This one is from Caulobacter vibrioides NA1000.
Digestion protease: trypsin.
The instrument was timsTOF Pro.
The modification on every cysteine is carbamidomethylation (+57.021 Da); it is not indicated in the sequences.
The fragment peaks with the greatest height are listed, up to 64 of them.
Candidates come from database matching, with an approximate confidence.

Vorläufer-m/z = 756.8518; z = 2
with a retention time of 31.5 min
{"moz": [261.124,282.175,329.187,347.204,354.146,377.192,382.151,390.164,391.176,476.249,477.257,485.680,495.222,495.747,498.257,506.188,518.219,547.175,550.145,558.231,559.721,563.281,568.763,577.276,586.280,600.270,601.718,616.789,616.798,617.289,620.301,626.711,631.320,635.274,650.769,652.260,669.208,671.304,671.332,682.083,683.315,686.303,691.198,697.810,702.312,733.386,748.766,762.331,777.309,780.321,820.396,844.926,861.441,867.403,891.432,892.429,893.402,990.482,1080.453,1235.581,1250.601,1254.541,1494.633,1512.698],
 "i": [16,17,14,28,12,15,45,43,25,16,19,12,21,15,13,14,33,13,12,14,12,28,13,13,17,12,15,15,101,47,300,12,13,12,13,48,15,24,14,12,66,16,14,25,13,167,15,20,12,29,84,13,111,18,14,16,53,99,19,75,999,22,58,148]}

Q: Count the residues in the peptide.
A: Residue count: 13.

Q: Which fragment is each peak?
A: [(347.204, "y3 +TAR"), (476.249, "y4 +E"), (563.281, "y5 +S"), (620.301, "y6 +G"), (733.386, "y7 +L"), (861.441, "y8 +Q"), (990.482, "y9 +E"), (495.747, "y9^2"), (577.276, "y10^2 +Y"), (1250.601, "y11 +P"), (683.315, "y12^2 +D"), (652.260, "b5"), (780.321, "b6 +Q"), (893.402, "b7 +L"), (568.763, "y10-17^2"), (616.798, "y11-18^2"), (617.289, "y11-17^2"), (1512.698, "prec"), (261.124, "internal PY"), (390.164, "internal PYE")]

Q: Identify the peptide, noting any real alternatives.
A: FDPYEQLGSETAR, 99%

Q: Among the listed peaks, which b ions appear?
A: b5, b6 and b7.